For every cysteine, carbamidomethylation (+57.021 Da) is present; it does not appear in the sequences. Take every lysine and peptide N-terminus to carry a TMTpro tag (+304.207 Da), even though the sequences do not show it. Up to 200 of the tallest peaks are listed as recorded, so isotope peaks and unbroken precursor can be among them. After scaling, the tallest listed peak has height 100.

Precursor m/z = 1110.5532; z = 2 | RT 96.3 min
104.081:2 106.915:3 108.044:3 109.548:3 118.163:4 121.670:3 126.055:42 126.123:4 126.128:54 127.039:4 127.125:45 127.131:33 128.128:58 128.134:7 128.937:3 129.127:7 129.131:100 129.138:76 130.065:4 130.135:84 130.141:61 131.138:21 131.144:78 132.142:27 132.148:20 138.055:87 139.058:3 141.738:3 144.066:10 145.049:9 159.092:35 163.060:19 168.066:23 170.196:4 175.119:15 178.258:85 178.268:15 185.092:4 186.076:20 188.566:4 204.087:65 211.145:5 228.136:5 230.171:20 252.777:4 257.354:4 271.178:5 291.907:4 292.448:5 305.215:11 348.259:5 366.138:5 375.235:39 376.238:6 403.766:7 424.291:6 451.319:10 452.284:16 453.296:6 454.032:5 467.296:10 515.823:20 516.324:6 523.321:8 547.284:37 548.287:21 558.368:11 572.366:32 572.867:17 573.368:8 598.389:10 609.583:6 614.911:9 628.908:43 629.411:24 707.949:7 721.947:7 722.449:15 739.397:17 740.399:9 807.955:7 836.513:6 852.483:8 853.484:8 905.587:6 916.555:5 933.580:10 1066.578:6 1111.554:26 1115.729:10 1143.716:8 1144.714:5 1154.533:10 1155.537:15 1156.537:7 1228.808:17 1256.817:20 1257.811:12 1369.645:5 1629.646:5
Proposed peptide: FASEIVDTVYEDGDSIR (0.99)
Modifications: only the fixed ones; Elemental formula: C91[13C]7H151N21[15N]2O35; Theoretical neutral mass: 2219.0918 Da; Bond coverage: 8 of 16; From protein: Collagen alpha-3(VI) chain (Col6a3, E9PWQ3); Neutral mass: 2219.092 Da
Identified fragments:
126.123,tag reporter
126.128,tag reporter
127.125,tag reporter
127.131,tag reporter
128.128,tag reporter
128.134,tag reporter
129.127,tag reporter
129.131,tag reporter
129.138,tag reporter
130.135,tag reporter
130.141,tag reporter
131.138,tag reporter
131.144,tag reporter
132.142,tag reporter
132.148,tag reporter
175.119,y1
271.178,y2-NH3
305.215,tag ion
375.235,y3
376.238,y3 isotope
424.291,a1
452.284,b1
523.321,b2
547.284,y5
548.287,y5 isotope
739.397,b4
740.399,b4 isotope
852.483,b5
853.484,b5 isotope
1066.578,b7
1154.533,y10

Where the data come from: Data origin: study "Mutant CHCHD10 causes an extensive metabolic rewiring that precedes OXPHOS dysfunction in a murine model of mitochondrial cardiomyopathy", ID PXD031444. Species: Mus musculus. Experimental condition: material: heart. Digestion was done with trypsin. Instrument: Orbitrap Fusion Lumos, HCD.